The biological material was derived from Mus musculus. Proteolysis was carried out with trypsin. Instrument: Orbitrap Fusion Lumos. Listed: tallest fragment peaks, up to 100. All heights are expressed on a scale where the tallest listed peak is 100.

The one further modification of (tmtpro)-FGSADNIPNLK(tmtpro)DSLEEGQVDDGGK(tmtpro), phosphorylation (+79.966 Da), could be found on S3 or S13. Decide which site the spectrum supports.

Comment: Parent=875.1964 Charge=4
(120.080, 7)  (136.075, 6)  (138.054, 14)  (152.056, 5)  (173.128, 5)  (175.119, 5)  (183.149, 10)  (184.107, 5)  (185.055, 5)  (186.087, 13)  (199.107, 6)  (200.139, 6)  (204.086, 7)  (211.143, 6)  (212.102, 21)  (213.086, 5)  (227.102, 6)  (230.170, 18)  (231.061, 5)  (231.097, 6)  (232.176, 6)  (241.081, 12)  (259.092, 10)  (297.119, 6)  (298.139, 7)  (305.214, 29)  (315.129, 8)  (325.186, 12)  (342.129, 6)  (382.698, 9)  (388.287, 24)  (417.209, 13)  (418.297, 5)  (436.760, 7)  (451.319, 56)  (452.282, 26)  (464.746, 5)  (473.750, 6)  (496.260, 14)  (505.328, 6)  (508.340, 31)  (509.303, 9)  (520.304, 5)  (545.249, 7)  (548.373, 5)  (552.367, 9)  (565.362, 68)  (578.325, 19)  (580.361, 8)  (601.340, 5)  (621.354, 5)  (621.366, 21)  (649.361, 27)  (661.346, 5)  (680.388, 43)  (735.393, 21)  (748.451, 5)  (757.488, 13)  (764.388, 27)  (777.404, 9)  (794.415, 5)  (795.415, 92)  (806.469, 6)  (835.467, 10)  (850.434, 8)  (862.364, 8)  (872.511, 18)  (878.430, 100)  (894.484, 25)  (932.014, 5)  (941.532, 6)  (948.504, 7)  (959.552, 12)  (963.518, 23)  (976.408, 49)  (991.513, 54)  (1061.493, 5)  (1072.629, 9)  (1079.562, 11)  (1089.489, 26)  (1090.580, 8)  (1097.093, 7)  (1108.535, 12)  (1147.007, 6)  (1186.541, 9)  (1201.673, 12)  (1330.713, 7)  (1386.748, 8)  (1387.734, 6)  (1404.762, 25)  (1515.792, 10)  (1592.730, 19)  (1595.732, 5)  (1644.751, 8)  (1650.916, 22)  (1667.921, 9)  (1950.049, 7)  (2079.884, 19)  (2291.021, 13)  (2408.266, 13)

Position of the modification: S3. Written out: (tmtpro)-FGS(ph)ADNIPNLK(tmtpro)DSLEEGQVDDGGK(tmtpro). b6 at 976.408, b7 at 1089.489 and b8 at 1186.541 will fit S3 but will not fit S13.

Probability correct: 99%
Labelled peaks: {"451.319": "y1", "508.340": "y2", "565.362": "y3", "680.388": "y4", "795.415": "y5", "894.484": "y6", "1079.562": "y8", "452.282": "b1", "509.303": "b2", "862.364": "b5", "976.408": "b6", "1089.489": "b7", "1186.541": "b8", "777.404": "y5-H2O", "1090.580": "y15-H2O++", "578.325": "b3-H3PO4", "649.361": "b4-H3PO4", "764.388": "b5-H3PO4", "878.430": "b6-H3PO4", "991.513": "b7-H3PO4", "932.014": "b12-H3PO4++", "1950.049": "b13-H3PO4", "1061.493": "a7", "183.149": "internal IP-CO", "184.107": "internal PN-CO", "186.087": "internal GQ", "211.143": "internal IP", "212.102": "internal PN", "231.061": "internal DD", "231.097": "internal EE-CO", "241.081": "internal EE-H2O", "259.092": "internal EE", "297.119": "internal EGQ-H2O", "315.129": "internal EGQ", "325.186": "internal NIP", "748.451": "internal LK(tmtpro)DS", "757.488": "internal PNLK(tmtpro)", "872.511": "internal PNLK(tmtpro)D", "959.552": "internal PNLK(tmtpro)DS", "120.080": "Imm-F", "305.214": "intact tag"}